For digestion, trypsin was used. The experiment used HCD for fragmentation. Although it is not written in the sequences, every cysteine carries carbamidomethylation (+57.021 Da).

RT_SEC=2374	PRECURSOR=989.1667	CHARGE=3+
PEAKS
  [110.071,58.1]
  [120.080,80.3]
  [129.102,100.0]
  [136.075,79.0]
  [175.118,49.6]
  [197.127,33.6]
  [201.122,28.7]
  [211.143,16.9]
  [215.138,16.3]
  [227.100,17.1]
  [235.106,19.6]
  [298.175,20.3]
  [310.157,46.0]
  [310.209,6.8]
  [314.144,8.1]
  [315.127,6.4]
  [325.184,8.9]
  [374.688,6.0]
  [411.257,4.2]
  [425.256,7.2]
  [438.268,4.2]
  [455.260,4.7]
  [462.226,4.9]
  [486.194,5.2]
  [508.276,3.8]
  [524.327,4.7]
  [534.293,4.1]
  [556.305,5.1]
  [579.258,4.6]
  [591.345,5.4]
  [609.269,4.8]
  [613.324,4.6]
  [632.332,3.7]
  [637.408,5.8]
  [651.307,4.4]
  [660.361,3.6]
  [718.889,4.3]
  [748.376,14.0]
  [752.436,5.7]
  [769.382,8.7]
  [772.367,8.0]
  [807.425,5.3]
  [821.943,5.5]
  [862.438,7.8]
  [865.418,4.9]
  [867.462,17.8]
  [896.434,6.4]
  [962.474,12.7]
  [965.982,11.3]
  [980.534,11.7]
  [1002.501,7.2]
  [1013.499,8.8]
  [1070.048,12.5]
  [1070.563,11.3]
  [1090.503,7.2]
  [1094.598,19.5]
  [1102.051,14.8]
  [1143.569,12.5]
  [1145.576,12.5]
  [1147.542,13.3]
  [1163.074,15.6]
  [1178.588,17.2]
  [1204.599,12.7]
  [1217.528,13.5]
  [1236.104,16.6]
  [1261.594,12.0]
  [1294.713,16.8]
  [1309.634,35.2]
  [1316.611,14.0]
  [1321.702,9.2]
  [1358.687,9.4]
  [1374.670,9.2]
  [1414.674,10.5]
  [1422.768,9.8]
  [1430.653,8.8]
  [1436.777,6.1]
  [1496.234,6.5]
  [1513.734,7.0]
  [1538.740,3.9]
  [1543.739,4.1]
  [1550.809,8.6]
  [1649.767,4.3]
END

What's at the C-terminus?
That is arginine (R).

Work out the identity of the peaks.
[(175.118, "y1"), (425.256, "y3"), (524.327, "y4"), (637.408, "y5"), (752.436, "y6"), (867.462, "y7"), (980.534, "y8"), (1094.598, "y9"), (1321.702, "y11"), (1422.768, "y12"), (769.382, "b7"), (1217.528, "b11"), (609.269, "b11++"), (1316.611, "b12"), (1430.653, "b13"), (1543.739, "b14"), (772.367, "b14++"), (455.260, "int NLNL"), (110.071, "Imm-H"), (120.080, "Imm-F"), (136.075, "Imm-Y")]

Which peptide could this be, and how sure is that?
KGYGSIYFEGDVNLTNLNLDDIVHIR (high, 99%)

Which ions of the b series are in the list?
b7, b11, b12, b13 and b14.

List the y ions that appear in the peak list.
y1, y3, y4, y5, y6, y7, y8, y9, y11 and y12.

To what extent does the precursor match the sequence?
Calc. m/z 989.1733, error -6.7 ppm.